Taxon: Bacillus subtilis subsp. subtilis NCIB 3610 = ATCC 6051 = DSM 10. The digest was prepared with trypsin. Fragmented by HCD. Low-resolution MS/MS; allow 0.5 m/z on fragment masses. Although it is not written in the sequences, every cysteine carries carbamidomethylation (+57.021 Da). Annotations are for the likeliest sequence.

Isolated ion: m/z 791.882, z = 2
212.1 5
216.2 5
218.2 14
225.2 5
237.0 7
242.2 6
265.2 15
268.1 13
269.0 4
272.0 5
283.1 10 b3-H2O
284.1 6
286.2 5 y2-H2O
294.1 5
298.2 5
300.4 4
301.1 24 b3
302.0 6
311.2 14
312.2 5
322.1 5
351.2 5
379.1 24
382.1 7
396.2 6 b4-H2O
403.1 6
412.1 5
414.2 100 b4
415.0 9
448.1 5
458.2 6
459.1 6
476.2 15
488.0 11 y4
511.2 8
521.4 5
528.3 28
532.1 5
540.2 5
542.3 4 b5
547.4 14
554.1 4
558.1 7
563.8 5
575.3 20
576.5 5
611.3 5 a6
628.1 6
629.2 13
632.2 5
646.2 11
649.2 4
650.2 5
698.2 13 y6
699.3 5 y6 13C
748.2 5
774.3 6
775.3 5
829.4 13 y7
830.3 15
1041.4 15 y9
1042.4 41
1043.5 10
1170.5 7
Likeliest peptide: NGELQPDMPLPSER (confidence 90%)
Molecular formula: C66H107N19O24S; Theoretical neutral mass: 1581.7457 Da; Protein: HTH-type transcriptional repressor NagR (nagR, O34817); Measured neutral mass: 1581.749 Da